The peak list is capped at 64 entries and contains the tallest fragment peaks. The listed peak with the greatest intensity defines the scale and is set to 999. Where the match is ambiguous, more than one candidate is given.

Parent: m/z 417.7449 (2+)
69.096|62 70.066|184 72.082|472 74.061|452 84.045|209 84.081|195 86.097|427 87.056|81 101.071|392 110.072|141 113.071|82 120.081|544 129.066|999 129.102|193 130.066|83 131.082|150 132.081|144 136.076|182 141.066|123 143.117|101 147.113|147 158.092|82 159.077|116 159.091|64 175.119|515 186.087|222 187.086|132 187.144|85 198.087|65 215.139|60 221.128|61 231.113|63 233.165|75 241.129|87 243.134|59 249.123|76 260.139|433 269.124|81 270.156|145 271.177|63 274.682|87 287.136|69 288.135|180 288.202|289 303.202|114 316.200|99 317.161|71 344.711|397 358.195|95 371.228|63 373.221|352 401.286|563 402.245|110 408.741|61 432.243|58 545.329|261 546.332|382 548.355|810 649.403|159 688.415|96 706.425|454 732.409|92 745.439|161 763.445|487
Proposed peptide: AGGTFILR
Assignment confidence: 0.99
PTMs: none
Formula: C38H63N11O10
Species: Paracoccus denitrificans
Neutral mass: 833.475 Da
Residues whose order the peaks leave open: none
Marked peaks:
mz,ion
175.119,y1
288.202,y2
401.286,y3
548.355,y4
274.682,y4(2+)
649.403,y5
706.425,y6
763.445,y7
129.066,b2
186.087,b3
287.136,b4
271.177,y2-17
316.200,y5-18(2+)
688.415,y6-18
344.711,y6-18(2+)
745.439,y7-18
373.221,y7-18(2+)
269.124,b4-18
101.071,a2
158.092,a3
408.741,parent-18(2+)
131.082,int. GT-28
141.066,int. GT-18
159.077,int. GT
221.128,int. TF-28
231.113,int. TF-18
249.123,int. TF
74.061,T immonium
86.097,L/I immonium
120.081,F immonium

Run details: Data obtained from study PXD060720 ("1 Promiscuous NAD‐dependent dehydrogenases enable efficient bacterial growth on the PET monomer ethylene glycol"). Sample species: Paracoccus denitrificans SD1. Recorded for this sample: material: cells. The digesting enzyme was trypsin. Run on Orbitrap Exploris 480, fragmented with HCD.